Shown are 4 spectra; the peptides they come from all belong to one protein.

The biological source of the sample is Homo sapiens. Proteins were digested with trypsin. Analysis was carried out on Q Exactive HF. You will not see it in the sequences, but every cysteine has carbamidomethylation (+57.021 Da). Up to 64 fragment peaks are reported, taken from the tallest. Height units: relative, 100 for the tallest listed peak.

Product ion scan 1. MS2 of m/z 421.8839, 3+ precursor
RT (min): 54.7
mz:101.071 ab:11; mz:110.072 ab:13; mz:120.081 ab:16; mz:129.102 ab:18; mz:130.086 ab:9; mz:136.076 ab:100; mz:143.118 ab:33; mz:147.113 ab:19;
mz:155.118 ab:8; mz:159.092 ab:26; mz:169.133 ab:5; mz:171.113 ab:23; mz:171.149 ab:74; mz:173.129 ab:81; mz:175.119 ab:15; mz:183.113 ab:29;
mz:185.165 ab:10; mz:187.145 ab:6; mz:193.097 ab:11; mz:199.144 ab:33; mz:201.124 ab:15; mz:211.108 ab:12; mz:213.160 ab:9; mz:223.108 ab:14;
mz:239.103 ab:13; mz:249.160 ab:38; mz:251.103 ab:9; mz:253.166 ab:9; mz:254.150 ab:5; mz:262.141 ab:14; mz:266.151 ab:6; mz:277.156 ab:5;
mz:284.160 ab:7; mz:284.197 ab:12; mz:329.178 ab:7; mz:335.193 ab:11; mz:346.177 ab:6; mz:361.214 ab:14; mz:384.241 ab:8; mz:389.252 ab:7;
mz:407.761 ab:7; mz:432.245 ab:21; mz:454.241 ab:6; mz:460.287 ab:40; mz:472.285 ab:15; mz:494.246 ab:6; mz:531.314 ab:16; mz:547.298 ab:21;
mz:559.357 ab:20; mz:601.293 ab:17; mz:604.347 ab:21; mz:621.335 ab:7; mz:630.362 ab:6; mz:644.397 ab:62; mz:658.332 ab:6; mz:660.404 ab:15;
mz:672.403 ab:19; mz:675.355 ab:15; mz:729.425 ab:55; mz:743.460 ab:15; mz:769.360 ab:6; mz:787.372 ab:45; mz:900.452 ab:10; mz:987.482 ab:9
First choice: IYSLWEHSTK
Reliability: secure
Annotated peaks: 110.07 (imm(H)), 129.10 (y1-H2O), 130.09 (y1-NH3), 136.08 (imm(Y)), 147.11 (y1), 159.09 (y3-H2O++), 249.16 (a2), 277.16 (b2), 335.19 (y3), 346.18 (b3-H2O), 454.24 (y4-H2O), 494.25 (y8++), 601.29 (y5), 769.36 (y6-H2O), 787.37 (y6), 900.45 (y7), 987.48 (y8)

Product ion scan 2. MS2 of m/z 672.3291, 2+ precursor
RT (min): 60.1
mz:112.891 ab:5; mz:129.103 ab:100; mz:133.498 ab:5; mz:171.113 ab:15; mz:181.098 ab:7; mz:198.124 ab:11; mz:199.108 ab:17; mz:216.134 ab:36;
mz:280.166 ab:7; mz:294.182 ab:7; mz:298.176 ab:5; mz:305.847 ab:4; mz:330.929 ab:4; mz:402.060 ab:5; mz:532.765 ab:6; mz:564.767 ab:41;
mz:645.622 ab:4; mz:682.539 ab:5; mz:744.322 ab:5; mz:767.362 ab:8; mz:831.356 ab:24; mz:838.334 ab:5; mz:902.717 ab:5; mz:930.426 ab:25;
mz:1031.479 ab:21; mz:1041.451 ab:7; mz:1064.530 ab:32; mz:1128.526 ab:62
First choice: SKPTVSSSM[+15.9949]EFK
Reliability: secure
Annotated peaks: 129.10 (y1-H2O), 198.12 (b2-H2O), 199.11 (b2-NH3), 216.13 (b2), 280.17 (int(PTV-H2O)), 294.18 (y2), 298.18 (int(PTV)), 532.77 (y10-CH4SO++), 564.77 (y10++), 744.32 (y6), 767.36 (y7-CH4SO), 831.36 (y7), 930.43 (y8), 1031.48 (y9), 1064.53 (y10-CH4SO), 1128.53 (y10)

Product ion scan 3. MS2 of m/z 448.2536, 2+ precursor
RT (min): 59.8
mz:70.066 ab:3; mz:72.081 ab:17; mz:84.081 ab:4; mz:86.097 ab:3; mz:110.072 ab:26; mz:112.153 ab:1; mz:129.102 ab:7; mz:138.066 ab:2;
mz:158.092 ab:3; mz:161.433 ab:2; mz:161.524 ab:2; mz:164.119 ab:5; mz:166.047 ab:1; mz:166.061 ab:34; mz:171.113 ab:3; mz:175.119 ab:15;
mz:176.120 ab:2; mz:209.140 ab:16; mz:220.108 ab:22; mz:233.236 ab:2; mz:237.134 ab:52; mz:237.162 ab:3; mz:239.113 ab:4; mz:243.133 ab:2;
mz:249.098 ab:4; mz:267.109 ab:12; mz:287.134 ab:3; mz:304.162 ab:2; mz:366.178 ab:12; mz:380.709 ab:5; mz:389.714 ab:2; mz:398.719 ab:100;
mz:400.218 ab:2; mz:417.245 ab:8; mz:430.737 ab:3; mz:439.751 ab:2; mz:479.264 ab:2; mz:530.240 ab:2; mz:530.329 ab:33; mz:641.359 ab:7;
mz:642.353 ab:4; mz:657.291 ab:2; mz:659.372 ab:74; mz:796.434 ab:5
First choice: VHELIER
Reliability: secure
Annotated peaks: 72.08 (imm(V)), 86.10 (imm(L/I)), 110.07 (imm(H)), 158.09 (y1-NH3), 175.12 (y1), 176.12 (y1 13C), 209.14 (a2), 237.13 (b2), 239.11 (int(HE-CO)), 243.13 (int(EL)), 249.10 (int(HE-H2O)), 267.11 (int(HE)), 287.13 (y2-NH3), 304.16 (y2), 366.18 (b3), 389.71 (y6-H2O++), 398.72 (y6++), 400.22 (y3-NH3), 417.25 (y3), 479.26 (b4), 530.33 (y4), 641.36 (y5-H2O), 659.37 (y5), 796.43 (y6)

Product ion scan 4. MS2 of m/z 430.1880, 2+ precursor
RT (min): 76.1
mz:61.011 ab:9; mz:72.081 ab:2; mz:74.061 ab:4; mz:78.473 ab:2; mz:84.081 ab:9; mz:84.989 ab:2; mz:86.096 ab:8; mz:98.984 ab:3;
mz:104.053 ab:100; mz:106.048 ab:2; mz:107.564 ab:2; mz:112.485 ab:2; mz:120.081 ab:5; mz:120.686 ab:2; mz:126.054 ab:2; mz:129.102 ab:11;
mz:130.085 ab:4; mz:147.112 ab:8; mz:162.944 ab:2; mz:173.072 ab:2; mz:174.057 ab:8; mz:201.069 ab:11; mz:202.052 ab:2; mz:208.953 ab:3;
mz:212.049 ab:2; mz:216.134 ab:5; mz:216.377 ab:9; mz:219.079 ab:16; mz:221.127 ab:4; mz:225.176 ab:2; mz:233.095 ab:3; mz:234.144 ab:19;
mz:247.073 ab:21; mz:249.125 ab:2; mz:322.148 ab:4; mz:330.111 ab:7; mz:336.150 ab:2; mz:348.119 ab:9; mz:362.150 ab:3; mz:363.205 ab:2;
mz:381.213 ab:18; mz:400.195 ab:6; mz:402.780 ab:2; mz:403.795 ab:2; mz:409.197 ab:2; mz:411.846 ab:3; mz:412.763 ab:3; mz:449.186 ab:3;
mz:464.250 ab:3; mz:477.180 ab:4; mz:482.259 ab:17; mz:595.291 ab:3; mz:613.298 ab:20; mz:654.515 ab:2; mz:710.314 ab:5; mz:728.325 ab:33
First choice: MDMTFSK
Reliability: secure
Annotated peaks: 74.06 (imm(T)), 84.08 (imm(K-NH3)), 104.05 (imm(M)), 120.08 (imm(F)), 129.10 (y1-H2O), 130.09 (y1-NH3), 147.11 (y1), 216.13 (y2-H2O), 219.08 (a2), 233.10 (int(MT)), 234.14 (y2), 247.07 (b2), 330.11 (int(DMT-H2O)), 348.12 (int(DMT)), 363.21 (y3-H2O), 381.21 (y3), 464.25 (y4-H2O), 482.26 (y4), 595.29 (y5-H2O), 613.30 (y5), 710.31 (y6-H2O), 728.33 (y6)

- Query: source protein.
  Apolipoprotein B-100 (APOB, P04114).